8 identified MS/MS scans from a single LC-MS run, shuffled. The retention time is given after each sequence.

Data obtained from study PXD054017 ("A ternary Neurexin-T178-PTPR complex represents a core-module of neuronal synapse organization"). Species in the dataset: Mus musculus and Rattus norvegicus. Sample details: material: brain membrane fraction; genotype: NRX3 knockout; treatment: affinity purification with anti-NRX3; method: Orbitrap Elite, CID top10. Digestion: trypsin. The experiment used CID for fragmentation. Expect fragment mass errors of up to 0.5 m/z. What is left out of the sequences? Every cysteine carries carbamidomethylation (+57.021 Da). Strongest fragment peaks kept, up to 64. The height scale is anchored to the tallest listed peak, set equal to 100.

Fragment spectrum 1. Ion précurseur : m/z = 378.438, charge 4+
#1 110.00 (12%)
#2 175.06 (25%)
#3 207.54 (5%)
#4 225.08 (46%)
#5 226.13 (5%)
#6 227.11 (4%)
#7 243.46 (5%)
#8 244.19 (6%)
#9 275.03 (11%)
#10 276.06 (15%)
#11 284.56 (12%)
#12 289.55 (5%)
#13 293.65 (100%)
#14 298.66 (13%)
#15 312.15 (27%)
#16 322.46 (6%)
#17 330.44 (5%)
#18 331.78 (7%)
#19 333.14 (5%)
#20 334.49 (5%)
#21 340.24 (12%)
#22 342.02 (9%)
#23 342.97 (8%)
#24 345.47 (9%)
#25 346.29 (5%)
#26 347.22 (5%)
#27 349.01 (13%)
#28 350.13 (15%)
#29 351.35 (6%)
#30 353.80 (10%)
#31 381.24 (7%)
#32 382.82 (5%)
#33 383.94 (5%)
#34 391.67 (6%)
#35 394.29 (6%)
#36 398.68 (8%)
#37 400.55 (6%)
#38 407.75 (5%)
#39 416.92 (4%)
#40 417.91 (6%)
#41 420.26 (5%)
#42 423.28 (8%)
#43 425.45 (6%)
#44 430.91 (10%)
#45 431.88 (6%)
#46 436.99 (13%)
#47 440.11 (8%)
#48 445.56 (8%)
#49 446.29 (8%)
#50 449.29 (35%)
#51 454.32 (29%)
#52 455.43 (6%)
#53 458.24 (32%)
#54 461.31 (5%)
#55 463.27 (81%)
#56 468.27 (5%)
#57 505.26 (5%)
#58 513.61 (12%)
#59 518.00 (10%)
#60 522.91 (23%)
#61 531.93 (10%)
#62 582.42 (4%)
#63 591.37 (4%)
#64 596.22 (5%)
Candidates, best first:
  SRHSQTIDHHHR, probability 0.99
Ion assignments:
293.65: y4++
463.27: b8++
225.08: y3++
449.29: y3
458.24: y7++
454.32: b8-H2O++
312.15: y2
175.06: y1
298.66: b5++
110.00: immonium H
340.24: b6-H2O++
531.93: b9++
381.24: b3
244.19: b2
596.22: b5
407.75: y6++
468.27: b4
Recorded at 6.7 min

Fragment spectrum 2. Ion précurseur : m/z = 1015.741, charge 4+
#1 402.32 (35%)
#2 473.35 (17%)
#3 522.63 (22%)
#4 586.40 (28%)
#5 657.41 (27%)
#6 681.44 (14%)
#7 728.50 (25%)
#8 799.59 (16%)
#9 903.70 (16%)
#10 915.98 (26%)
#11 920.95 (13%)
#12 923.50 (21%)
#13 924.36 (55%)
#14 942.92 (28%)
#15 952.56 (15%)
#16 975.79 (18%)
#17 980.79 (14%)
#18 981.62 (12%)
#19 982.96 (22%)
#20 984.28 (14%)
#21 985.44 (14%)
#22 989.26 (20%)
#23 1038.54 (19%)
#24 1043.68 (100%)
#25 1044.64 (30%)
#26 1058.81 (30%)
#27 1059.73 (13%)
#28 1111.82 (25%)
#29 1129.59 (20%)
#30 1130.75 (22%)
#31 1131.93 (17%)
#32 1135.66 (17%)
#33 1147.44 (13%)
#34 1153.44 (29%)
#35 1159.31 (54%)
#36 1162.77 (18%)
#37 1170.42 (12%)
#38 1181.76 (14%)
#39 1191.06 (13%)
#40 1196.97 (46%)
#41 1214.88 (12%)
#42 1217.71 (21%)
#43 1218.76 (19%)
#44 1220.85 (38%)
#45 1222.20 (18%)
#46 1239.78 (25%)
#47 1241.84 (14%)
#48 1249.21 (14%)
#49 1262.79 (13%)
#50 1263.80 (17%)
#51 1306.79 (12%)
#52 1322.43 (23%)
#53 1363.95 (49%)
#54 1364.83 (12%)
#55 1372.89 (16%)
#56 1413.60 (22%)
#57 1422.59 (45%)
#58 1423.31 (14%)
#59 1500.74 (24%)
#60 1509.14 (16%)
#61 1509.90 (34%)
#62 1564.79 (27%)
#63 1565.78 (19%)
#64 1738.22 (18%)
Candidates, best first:
  SSQGSSM[+15.9949]EIDPQATEPGQLRPDDSLTVSSPFAAAIAGAVR, probability 0.99
Ion assignments:
1043.68: y11
924.36: y19++ or b18++
1363.95: y27++
1422.59: b27++
402.32: y4
1044.64: y11 iso1
1058.81: b20++
586.40: y6
1564.79: b15
657.41: y7
728.50: y8
1239.78: y25-H2O++
1322.43: b25++
1130.75: y12
1217.71: y13
923.50: b9
1218.76: y13 iso1
1565.78: b15 iso1
1038.54: b10
1738.22: b34++
1162.77: y23-H2O++
1222.20: b23++
1135.66: b11
473.35: y5
1131.93: y12 iso1
799.59: y9
1372.89: b26++
1509.14: b29++
681.44: b7
Recorded at 71.1 min

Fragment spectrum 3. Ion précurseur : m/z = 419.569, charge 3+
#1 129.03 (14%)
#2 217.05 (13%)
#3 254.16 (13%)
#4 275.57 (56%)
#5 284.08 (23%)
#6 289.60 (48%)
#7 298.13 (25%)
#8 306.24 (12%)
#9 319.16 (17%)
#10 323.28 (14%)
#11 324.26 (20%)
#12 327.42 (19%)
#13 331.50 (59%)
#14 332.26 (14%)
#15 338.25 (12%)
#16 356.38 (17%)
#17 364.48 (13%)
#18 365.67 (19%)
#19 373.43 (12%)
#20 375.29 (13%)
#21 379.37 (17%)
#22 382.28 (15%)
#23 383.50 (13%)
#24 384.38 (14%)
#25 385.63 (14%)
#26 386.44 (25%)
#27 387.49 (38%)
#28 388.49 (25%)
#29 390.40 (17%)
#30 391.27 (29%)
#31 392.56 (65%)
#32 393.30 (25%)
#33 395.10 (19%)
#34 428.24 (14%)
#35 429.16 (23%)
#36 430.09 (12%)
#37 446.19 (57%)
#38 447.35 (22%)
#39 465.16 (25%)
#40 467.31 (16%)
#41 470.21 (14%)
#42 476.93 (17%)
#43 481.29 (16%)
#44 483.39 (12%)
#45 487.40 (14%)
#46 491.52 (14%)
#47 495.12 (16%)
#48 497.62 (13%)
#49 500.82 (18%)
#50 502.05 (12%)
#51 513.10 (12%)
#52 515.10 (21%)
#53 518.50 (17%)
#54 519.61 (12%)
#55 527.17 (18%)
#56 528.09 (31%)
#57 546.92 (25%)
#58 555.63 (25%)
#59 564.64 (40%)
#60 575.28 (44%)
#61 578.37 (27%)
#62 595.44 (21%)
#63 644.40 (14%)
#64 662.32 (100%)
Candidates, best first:
  KKAPGLSEQNGK, probability 0.99
Ion assignments:
662.32: y6
331.50: y6++
446.19: y4
575.28: y5
564.64: y11++
447.35: y4 iso1
595.44: b6
500.82: y10++
Recorded at 9.9 min

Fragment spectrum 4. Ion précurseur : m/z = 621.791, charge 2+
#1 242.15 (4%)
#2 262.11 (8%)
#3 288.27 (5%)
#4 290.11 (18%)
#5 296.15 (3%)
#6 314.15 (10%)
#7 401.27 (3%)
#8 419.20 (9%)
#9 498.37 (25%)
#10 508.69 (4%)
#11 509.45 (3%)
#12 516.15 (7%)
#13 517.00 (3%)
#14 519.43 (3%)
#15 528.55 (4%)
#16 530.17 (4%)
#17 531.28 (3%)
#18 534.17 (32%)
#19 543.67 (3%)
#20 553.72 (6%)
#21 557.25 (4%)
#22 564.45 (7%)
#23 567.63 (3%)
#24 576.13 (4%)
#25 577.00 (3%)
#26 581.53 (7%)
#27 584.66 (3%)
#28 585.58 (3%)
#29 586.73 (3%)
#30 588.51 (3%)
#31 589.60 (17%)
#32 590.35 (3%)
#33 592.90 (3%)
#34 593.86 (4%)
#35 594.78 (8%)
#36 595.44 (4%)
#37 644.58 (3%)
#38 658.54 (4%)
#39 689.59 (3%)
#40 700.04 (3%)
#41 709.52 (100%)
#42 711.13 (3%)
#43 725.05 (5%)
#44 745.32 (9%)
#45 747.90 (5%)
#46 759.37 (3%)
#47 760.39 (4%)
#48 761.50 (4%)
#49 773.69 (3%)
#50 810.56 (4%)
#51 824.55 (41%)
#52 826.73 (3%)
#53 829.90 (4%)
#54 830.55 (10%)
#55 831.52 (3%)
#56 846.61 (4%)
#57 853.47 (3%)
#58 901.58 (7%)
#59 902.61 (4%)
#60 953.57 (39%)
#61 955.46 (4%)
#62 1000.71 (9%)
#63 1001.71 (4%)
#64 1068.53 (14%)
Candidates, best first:
  SSDELFNQFR, probability 0.90
Ion assignments:
824.55: y6
953.57: y7
290.11: b3
1068.53: y8 or b9
419.20: b4
262.11: a3
564.45: y4
401.27: b4-H2O
Recorded at 38.1 min

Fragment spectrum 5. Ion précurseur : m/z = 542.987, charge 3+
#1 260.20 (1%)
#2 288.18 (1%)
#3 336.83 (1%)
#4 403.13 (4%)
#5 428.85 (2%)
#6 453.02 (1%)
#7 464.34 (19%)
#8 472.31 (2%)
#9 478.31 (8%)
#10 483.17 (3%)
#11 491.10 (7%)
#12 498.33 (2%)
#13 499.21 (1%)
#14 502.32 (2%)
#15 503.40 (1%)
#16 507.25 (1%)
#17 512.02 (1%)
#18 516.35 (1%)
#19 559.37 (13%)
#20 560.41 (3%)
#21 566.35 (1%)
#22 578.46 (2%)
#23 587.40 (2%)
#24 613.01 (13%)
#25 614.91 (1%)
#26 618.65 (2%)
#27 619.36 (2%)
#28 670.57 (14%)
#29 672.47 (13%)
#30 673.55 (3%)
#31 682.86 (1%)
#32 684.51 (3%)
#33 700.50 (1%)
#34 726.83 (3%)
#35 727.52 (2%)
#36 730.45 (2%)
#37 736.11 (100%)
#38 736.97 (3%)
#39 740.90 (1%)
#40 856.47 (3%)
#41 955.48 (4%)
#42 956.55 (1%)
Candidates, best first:
  GVMDPLDKVLSVLIK, probability 0.99
Ion assignments:
736.11: y13++
670.57: y12++
672.47: y6
613.01: y11++
559.37: y5
478.31: b9++
491.10: y13+++
955.48: b9
403.13: b4
684.51: b13++
560.41: y5 iso1
673.55: y6 iso1
726.83: y13-H2O++
856.47: b8
472.31: y4
428.85: b8++
956.55: b9 iso1
Recorded at 74.6 min

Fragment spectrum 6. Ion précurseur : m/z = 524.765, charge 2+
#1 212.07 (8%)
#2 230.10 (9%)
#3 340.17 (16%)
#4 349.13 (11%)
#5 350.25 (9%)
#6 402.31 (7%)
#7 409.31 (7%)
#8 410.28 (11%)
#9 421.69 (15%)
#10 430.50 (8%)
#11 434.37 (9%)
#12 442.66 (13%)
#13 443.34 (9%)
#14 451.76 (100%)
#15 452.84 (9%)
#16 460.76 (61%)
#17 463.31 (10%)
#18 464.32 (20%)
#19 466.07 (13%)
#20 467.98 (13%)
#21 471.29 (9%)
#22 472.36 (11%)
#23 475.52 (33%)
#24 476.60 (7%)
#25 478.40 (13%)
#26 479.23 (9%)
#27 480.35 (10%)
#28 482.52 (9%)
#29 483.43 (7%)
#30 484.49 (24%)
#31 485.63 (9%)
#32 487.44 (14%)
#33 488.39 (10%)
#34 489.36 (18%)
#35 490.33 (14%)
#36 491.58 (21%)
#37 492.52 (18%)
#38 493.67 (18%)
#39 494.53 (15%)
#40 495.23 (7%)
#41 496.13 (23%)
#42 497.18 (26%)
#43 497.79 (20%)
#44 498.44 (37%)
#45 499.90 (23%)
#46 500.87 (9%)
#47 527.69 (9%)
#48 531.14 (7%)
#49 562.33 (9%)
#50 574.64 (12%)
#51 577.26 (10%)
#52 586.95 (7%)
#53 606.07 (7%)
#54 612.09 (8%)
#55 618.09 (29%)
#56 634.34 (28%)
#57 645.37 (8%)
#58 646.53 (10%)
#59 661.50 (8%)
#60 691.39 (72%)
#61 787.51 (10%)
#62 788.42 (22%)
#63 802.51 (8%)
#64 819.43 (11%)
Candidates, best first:
  GATQGGLDTTK, probability 0.99
Ion assignments:
691.39: y7
460.76: y9++
634.34: y6
464.32: y4
340.17: b4-H2O
472.36: b6
349.13: y3
819.43: y8
577.26: y5
230.10: b3
212.07: b3-H2O
802.51: y8-NH3
Recorded at 15.4 min

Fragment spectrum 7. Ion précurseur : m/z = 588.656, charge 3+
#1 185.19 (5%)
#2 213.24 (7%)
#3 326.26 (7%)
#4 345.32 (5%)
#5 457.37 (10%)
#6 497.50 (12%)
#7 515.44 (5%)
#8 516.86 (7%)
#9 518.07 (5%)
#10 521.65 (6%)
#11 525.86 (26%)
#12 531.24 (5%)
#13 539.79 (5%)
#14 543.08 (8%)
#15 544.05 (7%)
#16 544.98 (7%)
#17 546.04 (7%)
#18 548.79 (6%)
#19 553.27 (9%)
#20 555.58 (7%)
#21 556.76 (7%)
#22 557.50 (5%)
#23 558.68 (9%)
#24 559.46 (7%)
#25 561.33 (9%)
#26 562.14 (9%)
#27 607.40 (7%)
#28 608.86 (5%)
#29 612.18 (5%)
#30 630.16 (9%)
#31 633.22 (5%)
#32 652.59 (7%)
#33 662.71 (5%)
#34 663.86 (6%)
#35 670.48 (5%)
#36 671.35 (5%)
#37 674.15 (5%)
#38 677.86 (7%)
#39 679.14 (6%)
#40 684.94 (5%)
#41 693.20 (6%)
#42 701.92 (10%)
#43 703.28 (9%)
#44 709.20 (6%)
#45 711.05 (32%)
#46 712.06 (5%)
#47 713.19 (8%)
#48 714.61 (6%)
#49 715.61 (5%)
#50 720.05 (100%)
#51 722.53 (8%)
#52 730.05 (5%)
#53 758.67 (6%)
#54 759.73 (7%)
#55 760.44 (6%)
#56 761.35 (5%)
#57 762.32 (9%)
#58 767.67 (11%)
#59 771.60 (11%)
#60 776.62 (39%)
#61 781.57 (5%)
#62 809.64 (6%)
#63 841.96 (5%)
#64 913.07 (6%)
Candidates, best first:
  VLIPYQGPSSDYVVVK, probability 0.99
Ion assignments:
720.05: y13++
776.62: y14++
525.86: y10++
497.50: y9++
771.60: b7
767.67: y14-H2O++
722.53: y6
213.24: b2
326.26: b3
607.40: y5
714.61: b6
345.32: y3
Recorded at 56.5 min

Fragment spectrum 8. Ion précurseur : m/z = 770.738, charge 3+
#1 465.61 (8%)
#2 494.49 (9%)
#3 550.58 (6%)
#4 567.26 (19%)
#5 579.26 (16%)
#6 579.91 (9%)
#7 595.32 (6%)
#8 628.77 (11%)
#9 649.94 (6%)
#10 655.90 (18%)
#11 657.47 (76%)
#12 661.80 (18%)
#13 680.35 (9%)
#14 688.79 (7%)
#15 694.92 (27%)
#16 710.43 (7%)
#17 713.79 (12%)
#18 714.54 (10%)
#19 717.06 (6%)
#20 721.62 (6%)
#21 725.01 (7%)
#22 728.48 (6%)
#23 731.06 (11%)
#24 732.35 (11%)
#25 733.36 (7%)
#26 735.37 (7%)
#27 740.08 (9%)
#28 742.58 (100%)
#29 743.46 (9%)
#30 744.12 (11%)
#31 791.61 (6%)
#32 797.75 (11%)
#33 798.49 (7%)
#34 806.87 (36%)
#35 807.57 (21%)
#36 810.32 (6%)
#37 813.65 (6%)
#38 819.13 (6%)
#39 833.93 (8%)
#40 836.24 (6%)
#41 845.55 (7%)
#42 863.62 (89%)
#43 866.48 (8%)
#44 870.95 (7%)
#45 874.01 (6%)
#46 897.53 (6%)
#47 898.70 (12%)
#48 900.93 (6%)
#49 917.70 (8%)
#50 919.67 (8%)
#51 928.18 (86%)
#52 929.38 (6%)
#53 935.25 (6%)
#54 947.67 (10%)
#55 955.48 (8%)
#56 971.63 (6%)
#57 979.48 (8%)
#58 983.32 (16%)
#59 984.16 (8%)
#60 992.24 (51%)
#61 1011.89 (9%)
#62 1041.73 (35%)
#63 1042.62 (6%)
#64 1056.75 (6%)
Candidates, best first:
  EVVQELEGLGVGIGVVHAGYER, probability 0.99
Ion assignments:
742.58: y15++
863.62: y17++
928.18: y18++
657.47: y13++
992.24: y19++
806.87: y16++
1041.73: y20++
694.92: y20+++
567.26: b5-H2O
579.26: y11++
713.79: y14++
628.77: y12++
732.35: y6
494.49: y9++
680.35: b6-H2O
979.48: b9-H2O
866.48: b8-H2O
595.32: y5
Recorded at 68.2 min